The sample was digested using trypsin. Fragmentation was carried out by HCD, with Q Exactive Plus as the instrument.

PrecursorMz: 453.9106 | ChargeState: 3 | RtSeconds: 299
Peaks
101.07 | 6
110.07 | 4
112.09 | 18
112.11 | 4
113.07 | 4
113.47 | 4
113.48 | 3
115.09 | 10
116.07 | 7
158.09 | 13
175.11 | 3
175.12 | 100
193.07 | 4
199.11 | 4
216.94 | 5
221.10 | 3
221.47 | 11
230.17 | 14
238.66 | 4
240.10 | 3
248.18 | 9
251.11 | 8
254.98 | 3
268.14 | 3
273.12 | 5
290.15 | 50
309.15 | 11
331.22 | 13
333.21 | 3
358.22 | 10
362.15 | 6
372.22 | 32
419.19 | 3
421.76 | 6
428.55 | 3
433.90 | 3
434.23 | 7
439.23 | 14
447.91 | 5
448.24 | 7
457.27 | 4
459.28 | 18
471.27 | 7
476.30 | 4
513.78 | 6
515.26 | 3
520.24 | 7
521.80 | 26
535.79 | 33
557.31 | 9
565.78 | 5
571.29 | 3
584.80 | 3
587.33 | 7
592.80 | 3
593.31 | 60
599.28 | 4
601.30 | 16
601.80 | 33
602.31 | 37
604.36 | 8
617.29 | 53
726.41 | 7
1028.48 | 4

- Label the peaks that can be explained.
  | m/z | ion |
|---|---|
| 175.12 | y1 |
| 593.31 | b8++ |
| 617.29 | y5 |
| 290.15 | y2 |
| 535.79 | b7++ |
| 372.22 | b4++ |
| 459.28 | b2 |
| 112.09 | R-NH3 immonium |
| 230.17 | tag ion |
| 158.09 | y1-NH3 |
| 331.22 | b1 |
| 309.15 | y5++ |
| 448.24 | precursor-NH3+++ |
| 587.33 | b3 |
| 726.41 | b4-NH3 |
| 471.27 | b6++ |
| 520.24 | y4 |
| 101.07 | Q immonium |
| 273.12 | y2-NH3 |
| 447.91 | precursor-H2O+++ |
| 599.28 | y5-H2O |
| 199.11 | internal-PT |
| 419.19 | y3 |
| 515.26 | y8++ |
| 584.80 | b8-NH3++ |

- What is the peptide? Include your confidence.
  (tmt)-TQQRPTEDR (prob. 0.99)

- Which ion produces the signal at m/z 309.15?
  m/z 309.15 corresponds to y5++, i.e. the last 5 residues (PTEDR), charge 2+.

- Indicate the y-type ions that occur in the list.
  y1, y2, y3, y4, y5 and y8.

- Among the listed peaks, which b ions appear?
  b1, b2, b3, b4, b6, b7 and b8.